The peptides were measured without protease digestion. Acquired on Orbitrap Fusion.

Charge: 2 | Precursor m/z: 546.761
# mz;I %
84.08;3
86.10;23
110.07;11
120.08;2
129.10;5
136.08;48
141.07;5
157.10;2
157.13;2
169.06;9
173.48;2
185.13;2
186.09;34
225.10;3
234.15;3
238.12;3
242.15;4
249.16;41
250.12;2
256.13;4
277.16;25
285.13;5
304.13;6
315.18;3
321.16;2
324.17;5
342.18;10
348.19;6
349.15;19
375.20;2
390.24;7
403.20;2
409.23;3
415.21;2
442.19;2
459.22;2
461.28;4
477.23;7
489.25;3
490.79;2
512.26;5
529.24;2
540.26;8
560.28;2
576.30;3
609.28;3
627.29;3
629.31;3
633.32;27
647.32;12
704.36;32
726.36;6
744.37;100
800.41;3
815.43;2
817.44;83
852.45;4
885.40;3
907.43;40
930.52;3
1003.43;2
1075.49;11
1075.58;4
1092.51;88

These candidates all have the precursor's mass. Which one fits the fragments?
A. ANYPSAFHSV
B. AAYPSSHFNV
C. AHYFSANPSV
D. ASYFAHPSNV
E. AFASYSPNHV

A
Number of matched b and y ions: 8 for A, 1 for B, 0 for C, 0 for D and 1 for E.

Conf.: 0.99
Annotated peaks: imm(H) (110.07) | imm(F) (120.08) | imm(Y) (136.08) | b2-NH3 (169.06) | b2 (186.09) | int(PSA-H2O) (238.12) | int(PSA) (256.13) | a3 (321.16) | y3-H2O (324.17) | y3 (342.18) | b3 (349.15) | int(PSAF) (403.20) | y4 (489.25) | int(PSAFH) (540.26) | y5 (560.28) | int(PSAFHS) (627.29) | y6-H2O (629.31) | y6 (647.32) | y7-H2O (726.36) | y7 (744.37) | y8 (907.43) | parent (1092.51)